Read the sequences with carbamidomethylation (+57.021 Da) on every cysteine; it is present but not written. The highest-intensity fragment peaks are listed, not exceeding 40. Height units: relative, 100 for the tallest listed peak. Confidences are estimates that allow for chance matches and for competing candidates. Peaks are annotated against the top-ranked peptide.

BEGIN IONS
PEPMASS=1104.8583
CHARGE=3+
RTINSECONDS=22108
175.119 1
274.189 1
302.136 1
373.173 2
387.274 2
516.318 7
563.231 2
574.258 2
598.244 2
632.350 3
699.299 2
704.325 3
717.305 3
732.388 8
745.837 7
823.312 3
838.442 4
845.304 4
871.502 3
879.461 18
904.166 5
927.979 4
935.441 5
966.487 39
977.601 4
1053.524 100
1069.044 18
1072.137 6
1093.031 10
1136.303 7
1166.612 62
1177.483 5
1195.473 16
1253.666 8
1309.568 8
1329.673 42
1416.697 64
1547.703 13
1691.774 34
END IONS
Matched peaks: 1053.524: y9+ | 1416.697: y12+ | 1166.612: y10+ | 1329.673: y11+ | 966.487: y8+ | 1691.774: y15+ | 879.461: y7+ | 1195.473: b12+ | 732.388: y6+ | 516.318: y4+ | 1177.483: b12-H2O+ | 717.305: b8+ | 699.299: b8-H2O+ | 373.173: b4+ | 387.274: y3+ | 302.136: b3+ | 274.189: y2+ | 175.119: y1+
Peptide call: TAEAGSAEYDEALVTLGSMSYISSFTDEIVR (0.99)
PTMs: none; Formula: C143H222N34O54S; Monoisotopic mass: 3311.5391 Da; Precursor error: +4.2 ppm; Explained intensity: 77%; Bond coverage: 16 of 30; Measured neutral mass: 3311.553 Da

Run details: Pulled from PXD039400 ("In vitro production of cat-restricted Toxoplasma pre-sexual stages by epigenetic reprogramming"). Species in the dataset: Homo sapiens and Toxoplasma gondii RH. Recorded for this sample: strain: RH AP2XII-1 mAID / AP2XI-2 mAID; material: infected human foreskin fibroblast cells; genotype: AP2XII-1 and AP2XI-2 conditional double knockdown (auxin-inducible degron); treatment: indole-3-acetic acid (AP2 depletion); time: 48 h; medium: DMEM with 10% fetal bovine serum. Protease for the digest: trypsin. Run on Q Exactive HF.